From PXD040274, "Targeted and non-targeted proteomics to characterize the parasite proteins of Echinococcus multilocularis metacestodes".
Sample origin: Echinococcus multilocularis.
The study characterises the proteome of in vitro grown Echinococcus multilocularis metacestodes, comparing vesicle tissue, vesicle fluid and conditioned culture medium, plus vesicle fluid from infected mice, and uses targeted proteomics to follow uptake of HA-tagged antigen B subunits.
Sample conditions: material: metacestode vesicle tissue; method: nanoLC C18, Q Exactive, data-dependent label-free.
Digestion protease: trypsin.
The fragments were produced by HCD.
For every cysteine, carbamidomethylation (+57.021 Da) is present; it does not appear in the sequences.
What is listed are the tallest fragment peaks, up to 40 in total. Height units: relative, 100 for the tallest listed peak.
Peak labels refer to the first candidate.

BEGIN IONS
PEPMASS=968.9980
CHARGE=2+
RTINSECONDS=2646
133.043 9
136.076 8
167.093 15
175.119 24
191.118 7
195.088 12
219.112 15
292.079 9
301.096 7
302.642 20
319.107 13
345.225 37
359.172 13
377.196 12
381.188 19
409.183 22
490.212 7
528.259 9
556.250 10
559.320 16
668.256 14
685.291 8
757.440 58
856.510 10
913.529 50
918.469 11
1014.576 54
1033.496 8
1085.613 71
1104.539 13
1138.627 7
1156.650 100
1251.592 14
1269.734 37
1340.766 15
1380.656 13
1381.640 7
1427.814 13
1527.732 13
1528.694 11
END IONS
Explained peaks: 175.119 is y1 +R; 377.196 is y3 +MA; 757.440 is y7; 856.510 is y8 +V; 913.529 is y9 +G; 1014.576 is y10 +T; 1085.613 is y11 +A; 1156.650 is y12 +A; 1269.734 is y13 +I; 1340.766 is y14 +A; 1427.814 is y15 +S; 219.112 is b2 +FA; 668.256 is b6; 191.118 is a2; 292.079 is int(MC); 301.096 is int(CSA-18); 319.107 is int(CSA); 133.043 is Imm-C(cam)
Top hit: FAMCSAIAATGVPALVMAR [very strong, 99%]
Mods: only the fixed ones
Monoisotopic mass: 1935.9733 Da
Mass error: +4.2 ppm
Share of listed intensity explained: 64%
Backbone bonds with an ion: 12 of 18
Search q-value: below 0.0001
Protein match: Ribosomal protein l4 (EmuJ_000860300, A0A068YFM2)
Location: 203-221
Species: Echinococcus multilocularis
Neutral mass: 1935.981 Da
Order taken from the database: F1-A2, M3-C4, P13-V16, M17-A18